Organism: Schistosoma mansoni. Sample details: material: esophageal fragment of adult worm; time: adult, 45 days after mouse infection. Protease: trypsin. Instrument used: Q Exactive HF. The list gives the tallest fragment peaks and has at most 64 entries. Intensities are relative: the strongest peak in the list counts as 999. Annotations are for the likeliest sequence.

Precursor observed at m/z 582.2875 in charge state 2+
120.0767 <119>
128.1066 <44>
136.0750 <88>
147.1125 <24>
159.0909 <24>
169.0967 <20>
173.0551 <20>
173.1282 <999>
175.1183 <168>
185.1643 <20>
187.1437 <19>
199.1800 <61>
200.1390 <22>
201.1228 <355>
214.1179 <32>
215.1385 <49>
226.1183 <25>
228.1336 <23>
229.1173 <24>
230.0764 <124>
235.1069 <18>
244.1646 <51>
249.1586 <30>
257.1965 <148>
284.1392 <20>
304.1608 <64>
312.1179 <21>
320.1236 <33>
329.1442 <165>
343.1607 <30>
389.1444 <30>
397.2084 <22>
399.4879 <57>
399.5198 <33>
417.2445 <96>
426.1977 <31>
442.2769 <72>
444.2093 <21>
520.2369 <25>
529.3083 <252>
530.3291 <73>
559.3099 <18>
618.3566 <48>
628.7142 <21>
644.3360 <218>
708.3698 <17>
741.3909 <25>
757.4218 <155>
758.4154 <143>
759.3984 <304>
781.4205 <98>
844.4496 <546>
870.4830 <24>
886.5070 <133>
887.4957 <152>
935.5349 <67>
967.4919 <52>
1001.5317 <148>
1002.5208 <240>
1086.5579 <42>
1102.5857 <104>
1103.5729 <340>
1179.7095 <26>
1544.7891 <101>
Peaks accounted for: 175.1183 is y1 | 442.2769 is y4 | 529.3083 is y5 | 644.3360 is y6 | 757.4218 is y7 | 844.4496 is y8 | 173.0551 is b2 | 320.1236 is b3 | 520.2369 is b5 | 389.1444 is b4-H2O
Peptide: DGFSLDSGPLR (99%)
PTMs: none | Molecular formula: C50H78N14O18 | Monoisotopic mass: 1162.5619 Da | Mass error: -1.2 ppm | Matched intensity: 23% | Backbone bonds with an ion: 7 of 10 | Source protein: NSFL1 cofactor p47 (G4VAK6) | Residues: 214-224 | Stretches of unproven order: D1-G2, G8-L10
Likely also present: SLVNDLTDKNNLLER (3+), giving 201.1228 is b2 | 304.1608 is y2 | 417.2445 is y3 | 530.3291 is y4 | 758.4154 is y6 | 886.5070 is y7 | 1001.5317 is y8 | 1102.5857 is y9